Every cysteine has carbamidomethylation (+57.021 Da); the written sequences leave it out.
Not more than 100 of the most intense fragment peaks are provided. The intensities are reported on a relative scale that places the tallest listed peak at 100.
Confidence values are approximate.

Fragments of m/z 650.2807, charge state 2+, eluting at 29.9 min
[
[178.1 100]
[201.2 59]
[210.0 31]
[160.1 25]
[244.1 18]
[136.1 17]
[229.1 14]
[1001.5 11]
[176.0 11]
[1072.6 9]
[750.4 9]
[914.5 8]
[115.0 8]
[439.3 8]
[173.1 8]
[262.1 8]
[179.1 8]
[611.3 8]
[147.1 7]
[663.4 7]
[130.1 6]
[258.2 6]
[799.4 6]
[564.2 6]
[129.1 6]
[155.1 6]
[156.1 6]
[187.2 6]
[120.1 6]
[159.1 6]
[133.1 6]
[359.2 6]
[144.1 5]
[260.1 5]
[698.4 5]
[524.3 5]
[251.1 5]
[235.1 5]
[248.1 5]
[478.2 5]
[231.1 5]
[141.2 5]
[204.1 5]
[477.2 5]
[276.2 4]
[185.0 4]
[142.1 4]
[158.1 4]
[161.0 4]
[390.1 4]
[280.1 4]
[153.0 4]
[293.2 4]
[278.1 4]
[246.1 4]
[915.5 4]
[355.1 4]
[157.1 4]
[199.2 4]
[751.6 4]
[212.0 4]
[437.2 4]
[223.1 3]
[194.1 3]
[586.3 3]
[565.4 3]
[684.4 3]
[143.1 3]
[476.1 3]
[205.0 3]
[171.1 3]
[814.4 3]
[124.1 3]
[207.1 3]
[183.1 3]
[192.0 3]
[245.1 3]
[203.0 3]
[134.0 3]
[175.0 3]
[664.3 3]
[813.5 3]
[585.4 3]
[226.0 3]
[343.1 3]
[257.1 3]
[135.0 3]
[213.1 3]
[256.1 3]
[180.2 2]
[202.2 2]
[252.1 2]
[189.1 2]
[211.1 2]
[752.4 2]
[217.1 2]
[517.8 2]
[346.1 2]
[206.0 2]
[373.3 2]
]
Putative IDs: {"AENATECFETK": "strong, 90%"}
PTMs: only the fixed ones; Molecular formula: C53H82N14O22S; Theoretical neutral mass: 1298.5449 Da; Precursor neutral mass: 1298.547 Da; Order not shown by the fragments: A1-E2, N3-A4, F8-T10
Labelled peaks:
147.1 y1
524.3 y4
684.4 y5
813.5 y6
914.5 y7
201.2 b2
183.1 b2-H2O
173.1 a2
120.1 immonium F
915.5 y7+i

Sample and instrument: Protein cleavage by trypsin. MS/MS fragmentation: HCD. Fragment m/z values are accurate only to about 0.5.